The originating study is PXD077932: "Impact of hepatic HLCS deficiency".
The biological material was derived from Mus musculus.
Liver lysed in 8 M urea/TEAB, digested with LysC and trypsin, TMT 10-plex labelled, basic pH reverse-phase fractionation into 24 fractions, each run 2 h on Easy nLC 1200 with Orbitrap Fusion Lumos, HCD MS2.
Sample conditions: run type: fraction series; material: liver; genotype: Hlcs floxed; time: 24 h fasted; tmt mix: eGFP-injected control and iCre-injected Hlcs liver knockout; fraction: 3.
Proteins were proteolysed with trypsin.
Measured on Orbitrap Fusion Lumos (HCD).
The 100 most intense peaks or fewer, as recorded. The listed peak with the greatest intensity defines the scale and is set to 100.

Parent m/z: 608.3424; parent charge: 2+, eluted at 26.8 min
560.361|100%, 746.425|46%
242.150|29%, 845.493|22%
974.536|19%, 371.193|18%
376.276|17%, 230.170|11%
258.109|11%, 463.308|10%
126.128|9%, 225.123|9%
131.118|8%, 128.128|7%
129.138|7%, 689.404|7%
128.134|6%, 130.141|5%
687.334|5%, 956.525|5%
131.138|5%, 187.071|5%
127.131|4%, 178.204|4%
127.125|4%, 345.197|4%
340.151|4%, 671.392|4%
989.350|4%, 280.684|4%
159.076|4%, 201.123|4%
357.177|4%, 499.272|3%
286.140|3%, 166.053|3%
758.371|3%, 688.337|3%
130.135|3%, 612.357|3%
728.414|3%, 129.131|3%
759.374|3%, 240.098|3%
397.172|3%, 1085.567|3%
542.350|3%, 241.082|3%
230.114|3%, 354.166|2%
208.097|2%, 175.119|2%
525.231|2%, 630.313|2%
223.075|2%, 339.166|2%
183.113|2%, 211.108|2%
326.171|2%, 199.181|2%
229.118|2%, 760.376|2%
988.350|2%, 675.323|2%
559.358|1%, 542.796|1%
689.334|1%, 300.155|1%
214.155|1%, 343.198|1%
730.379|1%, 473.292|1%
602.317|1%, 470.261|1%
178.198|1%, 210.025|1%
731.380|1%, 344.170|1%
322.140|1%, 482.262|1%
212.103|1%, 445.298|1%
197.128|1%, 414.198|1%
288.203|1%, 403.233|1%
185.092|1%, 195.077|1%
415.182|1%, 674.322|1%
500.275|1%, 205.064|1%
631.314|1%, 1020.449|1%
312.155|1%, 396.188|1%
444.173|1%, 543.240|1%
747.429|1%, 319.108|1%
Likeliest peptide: IQEVGEPSK(tmt)
P(correct): 0.99
Error: -0.6 ppm; Intensity explained: 79%; Cleavages seen: 7 of 8; Protein's organism: Mus musculus; Precursor neutral mass: 1214.670 Da
Labelled peaks: 560.361 (y3) | 746.425 (y5) | 242.150 (b2) | 845.493 (y6) | 974.536 (y7) | 371.193 (b3) | 376.276 (y1) | 230.170 (whole tag) | 258.109 (int. QE) | 463.308 (y2) | 126.128 (tag reporter) | 225.123 (b2-NH3) | 128.128 (tag reporter) | 129.138 (tag reporter) | 689.404 (y4) | 128.134 (tag reporter) | 130.141 (tag reporter) | 956.525 (y7-H2O) | 131.138 (tag reporter) | 187.071 (int. GE) | 127.131 (tag reporter) | 127.125 (tag reporter) | 671.392 (y4-H2O) | 159.076 (int. GE-CO) | 201.123 (int. EV-CO) | 357.177 (int. QEV) | 286.140 (int. EVG) | 130.135 (tag reporter) | 728.414 (y5-H2O) | 129.131 (tag reporter) | 240.098 (int. QE-H2O) | 1085.567 (y8-NH3) | 542.350 (y3-H2O) | 230.114 (int. QE-CO) | 354.166 (b3-NH3) | 339.166 (int. QEV-H2O) | 211.108 (int. EV-H2O) | 229.118 (int. EV) | 542.796 (y8-H2O^2) | 214.155 (a2) | 343.198 (a3) | 470.261 (b4) | 445.298 (y2-H2O) | 414.198 (int. QEVG) | 185.092 (int. PS) | 415.182 (int. EVGE) | 747.429 (y5 M+1)